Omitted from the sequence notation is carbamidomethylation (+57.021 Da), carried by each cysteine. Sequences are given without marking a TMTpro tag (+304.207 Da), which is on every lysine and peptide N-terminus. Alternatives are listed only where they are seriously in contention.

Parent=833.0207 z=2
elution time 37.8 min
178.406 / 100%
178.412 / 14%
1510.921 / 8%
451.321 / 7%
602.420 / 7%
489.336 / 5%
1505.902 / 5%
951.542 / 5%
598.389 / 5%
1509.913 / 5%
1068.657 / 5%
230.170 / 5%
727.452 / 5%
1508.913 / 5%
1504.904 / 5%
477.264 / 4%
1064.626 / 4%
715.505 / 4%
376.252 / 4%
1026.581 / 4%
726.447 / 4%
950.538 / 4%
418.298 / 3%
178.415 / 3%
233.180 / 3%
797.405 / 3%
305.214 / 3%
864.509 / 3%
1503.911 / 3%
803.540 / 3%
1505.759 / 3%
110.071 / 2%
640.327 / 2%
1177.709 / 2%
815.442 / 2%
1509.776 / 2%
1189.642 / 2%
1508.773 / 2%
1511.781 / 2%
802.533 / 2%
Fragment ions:
451.321: y1 +K
598.389: y2 +F
726.447: y3 +Q
950.538: y5 +SH
376.252: b1 +A
489.336: b2 +L
602.420: b3 +L
715.505: b4 +L
802.533: b5 +S
110.071: immonium H
305.214: whole tag
Putative peptide: ALLLSHQFK
Confidence in the match: very high
Modifications: only the fixed ones | Formula: C66[13C]14H131N15[15N]4O18 | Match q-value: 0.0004 | Protein match: Transmembrane protein 201 (TMEM201, Q5SNT2) | Precursor neutral mass: 1664.027 Da | Order taken from the database: none

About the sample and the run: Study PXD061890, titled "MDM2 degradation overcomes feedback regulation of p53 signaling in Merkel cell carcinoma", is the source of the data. Source species: Homo sapiens. For digestion, trypsin was used. Fragment spectra were generated by HCD and measured on Orbitrap Fusion Lumos.